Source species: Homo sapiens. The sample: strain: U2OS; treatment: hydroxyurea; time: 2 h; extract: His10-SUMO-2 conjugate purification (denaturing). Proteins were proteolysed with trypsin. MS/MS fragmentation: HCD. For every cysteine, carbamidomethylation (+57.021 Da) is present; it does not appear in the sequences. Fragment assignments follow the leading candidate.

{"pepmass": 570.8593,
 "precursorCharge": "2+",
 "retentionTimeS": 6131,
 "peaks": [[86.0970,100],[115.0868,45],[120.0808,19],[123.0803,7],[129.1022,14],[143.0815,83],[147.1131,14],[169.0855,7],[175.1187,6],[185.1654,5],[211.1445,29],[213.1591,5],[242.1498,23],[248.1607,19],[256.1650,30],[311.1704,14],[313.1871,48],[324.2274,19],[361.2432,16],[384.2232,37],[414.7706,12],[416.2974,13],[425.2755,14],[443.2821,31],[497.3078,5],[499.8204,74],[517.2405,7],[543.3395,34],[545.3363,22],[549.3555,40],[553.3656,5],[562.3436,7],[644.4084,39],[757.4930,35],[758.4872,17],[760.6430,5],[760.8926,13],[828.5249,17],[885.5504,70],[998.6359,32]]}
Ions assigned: {"immonium L/I": 86.10, "a1": 115.09, "y1-H2O": 129.10, "b1": 143.08, "y1": 147.11, "internal LV-CO": 185.17, "internal LV": 213.16, "internal LGA": 242.15, "b2": 256.17, "b3": 313.19, "b4": 384.22, "y7^2": 414.77, "y3": 416.30, "y8^2": 443.28, "b5": 497.31, "y9^2": 499.82, "y4": 545.34, "parent-NH3^2": 562.34, "y5": 644.41, "y6": 757.49, "y7": 828.52, "y8": 885.55, "y9": 998.64}
Leading candidate: (+43.01)-VLGALVELRK (confidence 99%)
Modified residues: carbamylation on the N-terminus; Share of listed intensity explained: 74%; Source protein: Nuclear receptor subfamily 4 group A member 3 (NR4A3, Q92570); Protein positions: 583-592; Species: Homo sapiens; Precursor neutral mass: 1139.704 Da